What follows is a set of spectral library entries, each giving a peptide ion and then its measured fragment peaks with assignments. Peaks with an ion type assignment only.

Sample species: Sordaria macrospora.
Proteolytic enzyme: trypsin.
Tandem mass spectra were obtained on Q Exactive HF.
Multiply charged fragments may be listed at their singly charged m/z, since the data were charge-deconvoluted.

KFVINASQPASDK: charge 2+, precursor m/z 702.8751
peak 120.082 1089 <Imm-F>, peak 129.103 7055 <y1-H2O>
peak 130.086 482 <y1-NH3>, peak 147.113 1145 <y1>
peak 219.151 2336 <internal-FV-CO>, peak 228.136 489 <internal-IN>
peak 247.145 785 <internal-FV>, peak 258.163 575 <b2-H2O>
peak 262.141 783 <y2>, peak 276.172 1036 <b2>
peak 349.173 1777 <y3>, peak 357.231 1071 <b3-H2O>
peak 375.241 1965 <b3>, peak 488.329 883 <b4>
peak 499.258 653 <y5-H2O>, peak 517.264 10000 <y5>
peak 732.359 1010 <y7>, peak 803.394 1029 <y8>
peak 888.507 706 <b8>, peak 917.437 5225 <y9>
peak 1030.519 5262 <y10>, peak 1129.585 4125 <y11>
peak 1276.669 1138 <y12>
Estimated probability: 0.99

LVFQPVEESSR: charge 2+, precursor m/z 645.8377
peak 101.071 588 <Imm-Q>, peak 102.055 358 <Imm-E>
peak 120.081 3250 <Imm-F>, peak 169.133 281 <internal-PV-CO>
peak 175.119 625 <y1>, peak 185.165 2365 <a2>
peak 197.128 359 <internal-PV>, peak 213.160 2108 <b2>
peak 276.134 1694 <internal-FQ>, peak 349.187 223 <y3>
peak 360.227 409 <b3>, peak 478.223 471 <y4>
peak 607.259 609 <y5>, peak 637.322 145 <precursor-NH3++>
peak 706.328 399 <y6>, peak 786.356 275 <y7-NH3>
peak 803.390 10000 <y7>, peak 913.430 588 <y8-H2O>
peak 914.424 621 <y8-NH3>, peak 931.450 938 <y8>
peak 1078.518 2520 <y9>
Estimated probability: 0.99